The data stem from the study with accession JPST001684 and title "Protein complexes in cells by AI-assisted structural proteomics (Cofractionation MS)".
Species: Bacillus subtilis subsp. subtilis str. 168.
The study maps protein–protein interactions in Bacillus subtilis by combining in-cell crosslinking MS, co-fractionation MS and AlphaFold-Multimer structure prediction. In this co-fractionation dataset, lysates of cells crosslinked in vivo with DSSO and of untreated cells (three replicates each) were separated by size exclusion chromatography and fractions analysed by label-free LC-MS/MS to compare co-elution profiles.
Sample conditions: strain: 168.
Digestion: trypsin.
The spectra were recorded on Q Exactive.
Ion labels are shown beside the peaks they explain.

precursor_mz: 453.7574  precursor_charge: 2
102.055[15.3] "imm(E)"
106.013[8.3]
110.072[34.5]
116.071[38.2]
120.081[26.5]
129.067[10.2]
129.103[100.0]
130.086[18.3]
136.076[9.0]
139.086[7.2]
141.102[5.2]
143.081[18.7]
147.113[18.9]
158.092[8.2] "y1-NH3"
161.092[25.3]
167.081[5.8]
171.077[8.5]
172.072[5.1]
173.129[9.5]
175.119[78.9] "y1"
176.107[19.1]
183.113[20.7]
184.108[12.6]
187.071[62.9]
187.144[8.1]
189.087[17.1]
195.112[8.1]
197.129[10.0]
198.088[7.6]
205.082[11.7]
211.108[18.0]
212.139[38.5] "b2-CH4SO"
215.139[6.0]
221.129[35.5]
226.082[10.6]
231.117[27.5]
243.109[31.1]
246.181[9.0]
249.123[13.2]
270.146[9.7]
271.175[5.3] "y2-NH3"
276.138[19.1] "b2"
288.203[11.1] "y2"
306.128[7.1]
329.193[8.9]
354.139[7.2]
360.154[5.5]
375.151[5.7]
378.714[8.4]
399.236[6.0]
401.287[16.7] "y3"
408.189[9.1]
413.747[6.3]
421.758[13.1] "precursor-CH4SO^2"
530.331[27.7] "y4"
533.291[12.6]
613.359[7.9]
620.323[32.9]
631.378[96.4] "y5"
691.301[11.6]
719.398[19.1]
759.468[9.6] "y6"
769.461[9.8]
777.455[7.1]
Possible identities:
1. M[Oxidation]KTELIR: confident, 99%
Mods: oxidation on M1
Chemical formula: C38H71N11O12S
Bond coverage: 6 of 6
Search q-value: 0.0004